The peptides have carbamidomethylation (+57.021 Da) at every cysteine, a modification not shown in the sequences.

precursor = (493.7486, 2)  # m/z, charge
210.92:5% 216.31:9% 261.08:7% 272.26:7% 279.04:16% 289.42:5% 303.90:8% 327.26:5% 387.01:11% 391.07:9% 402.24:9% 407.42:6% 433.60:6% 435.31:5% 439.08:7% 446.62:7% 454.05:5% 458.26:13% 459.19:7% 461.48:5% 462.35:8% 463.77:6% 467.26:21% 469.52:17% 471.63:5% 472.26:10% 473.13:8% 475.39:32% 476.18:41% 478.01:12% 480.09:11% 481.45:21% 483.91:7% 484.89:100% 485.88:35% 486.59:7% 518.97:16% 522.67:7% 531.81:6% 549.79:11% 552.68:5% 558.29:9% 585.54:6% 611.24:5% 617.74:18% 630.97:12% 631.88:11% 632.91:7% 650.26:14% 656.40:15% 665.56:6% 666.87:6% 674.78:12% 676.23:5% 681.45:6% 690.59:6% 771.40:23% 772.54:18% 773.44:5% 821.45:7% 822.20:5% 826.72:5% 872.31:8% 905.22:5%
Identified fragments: y2 +PR at 272.26 | y6 at 656.40 | y7 +D at 771.40 | y8 +T at 872.31 | b2 +NT at 216.31 | precursor-H2O++ at 484.89
Interpretation: NTDGIDVPR - high, 95%
PTMs: none
Precursor mass error: -0.2 ppm
Intensity explained: 22%
Taxon: Ceratopteris richardii
Order taken from the database: G4-V7, P8-R9

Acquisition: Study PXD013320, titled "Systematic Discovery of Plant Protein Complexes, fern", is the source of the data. Origin (species): Ceratopteris richardii. Recorded for this sample: run type: fraction series; material: frond extract; extract: native extract, size exclusion chromatography. Digested with trypsin. The instrument was Orbitrap Fusion. Fragment m/z values are accurate only to about 0.5.